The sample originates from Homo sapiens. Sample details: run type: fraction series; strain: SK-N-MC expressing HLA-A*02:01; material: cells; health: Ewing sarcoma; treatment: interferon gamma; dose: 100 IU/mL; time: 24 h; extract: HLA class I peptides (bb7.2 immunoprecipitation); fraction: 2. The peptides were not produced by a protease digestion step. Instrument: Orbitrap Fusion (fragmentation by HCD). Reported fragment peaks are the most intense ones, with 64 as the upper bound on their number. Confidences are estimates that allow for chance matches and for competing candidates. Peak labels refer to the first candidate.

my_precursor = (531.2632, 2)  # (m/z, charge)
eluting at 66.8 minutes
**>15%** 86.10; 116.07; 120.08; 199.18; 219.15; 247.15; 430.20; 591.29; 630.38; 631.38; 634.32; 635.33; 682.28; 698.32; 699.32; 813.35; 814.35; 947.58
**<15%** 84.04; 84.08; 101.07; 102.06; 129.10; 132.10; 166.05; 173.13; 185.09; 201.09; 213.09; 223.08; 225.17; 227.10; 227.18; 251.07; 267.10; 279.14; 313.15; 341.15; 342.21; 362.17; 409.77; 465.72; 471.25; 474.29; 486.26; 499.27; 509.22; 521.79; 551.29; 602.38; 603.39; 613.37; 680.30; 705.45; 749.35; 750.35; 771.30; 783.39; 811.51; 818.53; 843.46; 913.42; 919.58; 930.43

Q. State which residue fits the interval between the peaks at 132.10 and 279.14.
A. The interval measures 147.04 and matches methionine (M) with oxidation, residue mass 147.04.

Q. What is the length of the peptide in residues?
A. 9 residues in total.

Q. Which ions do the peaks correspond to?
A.
132.10  y(1)
279.14  y(2)
591.29  y(5)
227.18  b(2)
342.21  b(3)
471.25  b(4)
783.39  b(7)
930.43  b(8)
199.18  a(2)
499.27  p-CH4SO++
84.04  E-H2O immonium
86.10  L/I immonium
102.06  E immonium

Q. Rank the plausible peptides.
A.
1. LLDEPTNM[+15.9949]L: very strong

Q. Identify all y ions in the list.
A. y1, y2 and y5.

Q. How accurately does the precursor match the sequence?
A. m/z (calc) = 531.2628; error = +0.7 ppm.

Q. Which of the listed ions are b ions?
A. b2, b3, b4, b7 and b8.

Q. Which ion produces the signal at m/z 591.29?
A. Ion: y(5). m/z: 591.29. Corresponds to the last 5 residues (PTNML), charge 1+.